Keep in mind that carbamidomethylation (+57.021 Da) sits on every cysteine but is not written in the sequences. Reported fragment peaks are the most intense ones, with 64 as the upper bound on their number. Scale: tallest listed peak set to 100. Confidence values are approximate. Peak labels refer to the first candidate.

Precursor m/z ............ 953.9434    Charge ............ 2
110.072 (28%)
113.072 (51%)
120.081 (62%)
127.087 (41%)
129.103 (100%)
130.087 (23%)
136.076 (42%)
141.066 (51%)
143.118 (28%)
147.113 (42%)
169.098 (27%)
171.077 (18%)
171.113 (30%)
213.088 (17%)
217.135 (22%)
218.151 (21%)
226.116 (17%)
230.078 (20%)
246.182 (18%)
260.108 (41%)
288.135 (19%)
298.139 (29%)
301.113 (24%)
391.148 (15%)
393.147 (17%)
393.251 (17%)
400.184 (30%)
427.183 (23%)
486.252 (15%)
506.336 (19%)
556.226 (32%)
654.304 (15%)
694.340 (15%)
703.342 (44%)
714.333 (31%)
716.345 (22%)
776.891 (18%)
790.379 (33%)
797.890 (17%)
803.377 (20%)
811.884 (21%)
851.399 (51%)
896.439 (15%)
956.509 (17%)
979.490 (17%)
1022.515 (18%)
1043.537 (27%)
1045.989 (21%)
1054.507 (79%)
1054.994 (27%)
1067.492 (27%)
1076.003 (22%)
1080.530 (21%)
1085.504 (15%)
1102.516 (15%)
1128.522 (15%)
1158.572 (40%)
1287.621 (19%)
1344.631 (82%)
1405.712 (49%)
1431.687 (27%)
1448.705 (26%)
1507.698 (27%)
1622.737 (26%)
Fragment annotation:
147.113,y1
246.182,y2
393.251,y3
506.336,y4
956.509,y8
1043.537,y9
1158.572,y10
1287.621,y11
1344.631,y12
1507.698,y13
1622.737,y14
171.113,b2
400.184,b4
129.103,y1-H2O
130.087,y1-NH3
143.118,a2
301.113,AND internal
120.081,immonium F
136.076,immonium Y
Peptide candidates: {"VANDYGEDSSYAELFVK": 0.99}
Modifications: none; Calculated monoisotopic mass: 1905.8632 Da; Error: +4.7 ppm; Protein's organism: Pogona vitticeps

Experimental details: Species listed for the study: Anolis carolinensis and Pogona vitticeps. Conditions of this sample: material: back skin. The digestion used trypsin. Recorded with HCD fragmentation (instrument: Orbitrap Exploris 480).